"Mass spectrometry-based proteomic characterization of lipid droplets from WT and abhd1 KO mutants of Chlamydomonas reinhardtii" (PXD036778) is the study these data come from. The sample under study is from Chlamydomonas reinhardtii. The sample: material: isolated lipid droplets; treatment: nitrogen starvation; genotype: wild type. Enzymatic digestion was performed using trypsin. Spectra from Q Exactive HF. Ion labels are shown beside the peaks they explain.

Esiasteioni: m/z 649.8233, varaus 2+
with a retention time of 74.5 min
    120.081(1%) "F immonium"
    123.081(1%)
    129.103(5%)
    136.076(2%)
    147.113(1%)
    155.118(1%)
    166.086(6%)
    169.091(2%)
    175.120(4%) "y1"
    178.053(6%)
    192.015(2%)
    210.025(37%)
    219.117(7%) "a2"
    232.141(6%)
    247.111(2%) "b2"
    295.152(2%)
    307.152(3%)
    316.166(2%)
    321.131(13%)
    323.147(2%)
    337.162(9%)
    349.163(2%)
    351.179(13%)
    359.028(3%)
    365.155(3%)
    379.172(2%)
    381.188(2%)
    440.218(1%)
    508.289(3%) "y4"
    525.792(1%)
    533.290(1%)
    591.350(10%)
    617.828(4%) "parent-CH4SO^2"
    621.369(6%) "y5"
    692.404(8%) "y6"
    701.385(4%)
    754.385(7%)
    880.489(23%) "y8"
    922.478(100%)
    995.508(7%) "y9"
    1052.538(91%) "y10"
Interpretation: VM[Oxidation]GDSTALSFVR
P(correct): 99%
Modified residues: oxidation on M2 | Molecular formula: C55H91N15O19S | Monoisotopic mass: 1297.6336 Da | Share of listed intensity explained: 38% | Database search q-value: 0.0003 | Protein: Proline dehydrogenase (CHLRE_01g036850v5, A0A2K3E796) | Species: Chlamydomonas reinhardtii | Precursor neutral mass: 1297.632 Da